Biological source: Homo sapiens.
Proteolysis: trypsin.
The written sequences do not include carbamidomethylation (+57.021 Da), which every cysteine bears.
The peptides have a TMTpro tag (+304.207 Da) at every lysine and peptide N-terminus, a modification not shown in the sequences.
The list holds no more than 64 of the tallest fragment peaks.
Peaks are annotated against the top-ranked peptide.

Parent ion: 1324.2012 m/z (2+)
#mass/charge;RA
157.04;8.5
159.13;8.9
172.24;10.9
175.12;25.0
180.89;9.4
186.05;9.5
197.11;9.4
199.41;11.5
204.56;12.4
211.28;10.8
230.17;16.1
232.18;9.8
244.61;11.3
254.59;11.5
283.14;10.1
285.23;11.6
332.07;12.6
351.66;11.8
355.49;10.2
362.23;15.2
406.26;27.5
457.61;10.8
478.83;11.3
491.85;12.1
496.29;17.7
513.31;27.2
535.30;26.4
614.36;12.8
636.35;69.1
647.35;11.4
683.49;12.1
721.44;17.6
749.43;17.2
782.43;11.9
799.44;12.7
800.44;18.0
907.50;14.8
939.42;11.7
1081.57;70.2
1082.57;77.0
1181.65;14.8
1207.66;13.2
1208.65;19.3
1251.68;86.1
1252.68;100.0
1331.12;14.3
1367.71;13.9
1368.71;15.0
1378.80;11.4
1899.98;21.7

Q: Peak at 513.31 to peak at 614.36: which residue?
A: That is a gap of 101.05, so it matches threonine (T) (residue mass 101.05).

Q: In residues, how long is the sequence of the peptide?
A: 22 amino acid residues.

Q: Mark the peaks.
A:
175.12: y1
513.31: y4
614.36: y5
799.44: y7
1081.57: y10
1251.68: y12
406.26: b1
535.30: b2
636.35: b3
749.43: b4
907.50: b6
496.29: y4-NH3
721.44: a4
283.14: int(PAN)
1082.57: y10 isotope
1252.68: y12 isotope

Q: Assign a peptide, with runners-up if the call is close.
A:
1) TETITGFQVDAVPANGQTPIQR - firm, 99%